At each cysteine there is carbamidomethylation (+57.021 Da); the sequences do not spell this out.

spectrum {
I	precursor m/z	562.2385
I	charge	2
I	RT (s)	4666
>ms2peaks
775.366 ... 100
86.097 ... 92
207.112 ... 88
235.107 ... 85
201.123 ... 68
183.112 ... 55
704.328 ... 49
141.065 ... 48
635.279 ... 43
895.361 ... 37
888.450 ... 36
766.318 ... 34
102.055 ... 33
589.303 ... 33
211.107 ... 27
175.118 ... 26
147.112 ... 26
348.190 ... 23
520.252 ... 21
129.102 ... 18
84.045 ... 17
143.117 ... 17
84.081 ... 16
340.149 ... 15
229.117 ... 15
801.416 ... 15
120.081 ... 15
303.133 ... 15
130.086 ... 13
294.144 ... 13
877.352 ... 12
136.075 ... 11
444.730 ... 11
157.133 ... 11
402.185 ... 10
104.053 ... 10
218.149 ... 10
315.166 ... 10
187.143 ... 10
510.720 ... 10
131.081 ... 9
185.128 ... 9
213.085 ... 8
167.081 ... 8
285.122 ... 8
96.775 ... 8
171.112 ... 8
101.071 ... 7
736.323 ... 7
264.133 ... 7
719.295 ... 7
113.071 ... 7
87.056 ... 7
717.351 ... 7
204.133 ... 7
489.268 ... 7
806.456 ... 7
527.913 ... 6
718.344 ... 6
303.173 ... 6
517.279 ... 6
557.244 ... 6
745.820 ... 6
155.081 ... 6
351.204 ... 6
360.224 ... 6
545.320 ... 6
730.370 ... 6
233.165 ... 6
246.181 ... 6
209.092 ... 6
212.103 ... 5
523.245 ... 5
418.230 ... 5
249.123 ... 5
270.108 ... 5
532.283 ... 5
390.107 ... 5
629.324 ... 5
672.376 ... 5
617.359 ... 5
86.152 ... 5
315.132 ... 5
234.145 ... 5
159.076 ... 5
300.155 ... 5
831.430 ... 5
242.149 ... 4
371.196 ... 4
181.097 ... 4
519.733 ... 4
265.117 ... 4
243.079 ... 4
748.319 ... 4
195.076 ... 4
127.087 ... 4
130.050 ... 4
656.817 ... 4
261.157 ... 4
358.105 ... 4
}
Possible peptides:
  EVEMDCNVK [99%]
Molecular formula: C44H74N12O18S2; Precursor error: -5.4 ppm; Intensity explained: 28%; Cleavages seen: 7 of 8; Neutral mass: 1122.462 Da; Residues the ladder does not order: E1-V2
Marked peaks: 84.045 (immonium E-H2O), 84.081 (immonium K-NH3), 87.056 (immonium N), 102.055 (a1), 104.053 (immonium M), 129.102 (y1-H2O), 130.086 (y1-NH3), 147.112 (y1), 201.123 (a2), 211.107 (b2-H2O), 229.117 (b2), 246.181 (y2), 340.149 (b3-H2O), 360.224 (y3), 390.107 (int(DCN)), 520.252 (y4), 635.279 (y5), 766.318 (y6), 877.352 (y7-H2O), 895.361 (y7)

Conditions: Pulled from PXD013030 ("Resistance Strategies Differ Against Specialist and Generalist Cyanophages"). Sample details: organism: Synechococcus; treatment: cyanophage infection. Enzymatic digestion was performed using trypsin. The peptide ions were fragmented by HCD; the mass spectrometer was Q Exactive.